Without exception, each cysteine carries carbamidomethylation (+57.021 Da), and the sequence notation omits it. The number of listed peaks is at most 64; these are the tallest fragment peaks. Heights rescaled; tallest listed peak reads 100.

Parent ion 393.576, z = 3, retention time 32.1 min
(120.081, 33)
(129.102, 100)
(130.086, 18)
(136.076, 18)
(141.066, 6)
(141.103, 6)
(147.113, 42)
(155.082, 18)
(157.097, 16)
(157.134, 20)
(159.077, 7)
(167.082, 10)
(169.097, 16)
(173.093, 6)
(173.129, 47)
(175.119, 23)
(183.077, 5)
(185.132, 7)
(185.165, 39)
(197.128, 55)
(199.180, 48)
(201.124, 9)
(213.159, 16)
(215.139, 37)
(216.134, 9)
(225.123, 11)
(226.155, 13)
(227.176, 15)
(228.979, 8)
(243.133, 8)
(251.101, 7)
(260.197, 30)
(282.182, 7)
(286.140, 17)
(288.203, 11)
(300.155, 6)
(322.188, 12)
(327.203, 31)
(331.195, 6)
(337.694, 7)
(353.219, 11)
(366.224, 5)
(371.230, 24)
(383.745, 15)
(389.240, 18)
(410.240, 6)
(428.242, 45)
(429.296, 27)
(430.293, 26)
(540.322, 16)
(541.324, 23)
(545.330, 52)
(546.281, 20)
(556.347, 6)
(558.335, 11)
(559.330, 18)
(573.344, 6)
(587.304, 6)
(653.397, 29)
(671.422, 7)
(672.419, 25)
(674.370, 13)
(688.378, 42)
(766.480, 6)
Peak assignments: {"y1-H2O": 129.102, "y4": 428.242, "y1": 147.113, "y6++": 327.203, "y6": 653.397, "y1-NH3": 130.086, "y3-H2O++": 157.097, "y7++": 383.745, "y2-H2O": 216.134, "y5": 556.347, "y3": 331.195, "y7": 766.480, "y4-H2O": 410.240, "a2": 173.093, "b2-H2O": 183.077}
Candidates, best first: {"EAIVLPKPPSK": "98%"}
Modified residues: none
Chemical formula: C55H95N13O15
Matched intensity: 27%
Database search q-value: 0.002
Observed mass: 1177.706 Da
Stretches of unproven order: E1-V4, P9-S10

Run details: Protein digestion was performed with trypsin. MS instrument: Orbitrap Exploris 480 | fragmentation: HCD.